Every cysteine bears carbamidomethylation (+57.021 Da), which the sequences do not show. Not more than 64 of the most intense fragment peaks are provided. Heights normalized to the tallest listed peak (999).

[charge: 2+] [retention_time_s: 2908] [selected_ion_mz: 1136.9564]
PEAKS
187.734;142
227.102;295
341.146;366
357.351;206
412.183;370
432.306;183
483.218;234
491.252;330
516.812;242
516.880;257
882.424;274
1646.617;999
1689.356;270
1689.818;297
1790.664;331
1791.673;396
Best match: PENAAGSPDEEDYDYESQEK (confidence 90%)
Mods: none; Chemical formula: C94H133N23O43; Monoisotopic mass: 2271.8928 Da; Backbone bonds with an ion: 6 of 19; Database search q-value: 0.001; Protein match: Microtubule-associated protein 1B (Map1b, P14873); Precursor neutral mass: 2271.898 Da; Residues whose order the peaks leave open: P1-E2, G6-S7, P8-E16, S17-K20
Peaks accounted for: 1646.617 is y13 | 1791.673 is y15 M+1 | 412.183 is b4 | 341.146 is b3 | 1790.664 is y15 | 491.252 is y4 | 227.102 is b2 | 483.218 is b5

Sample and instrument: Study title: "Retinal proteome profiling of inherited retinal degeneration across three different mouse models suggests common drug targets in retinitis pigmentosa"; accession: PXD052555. organism=Mus musculus. The digest was prepared with trypsin. Which instrument and fragmentation? Q Exactive and HCD.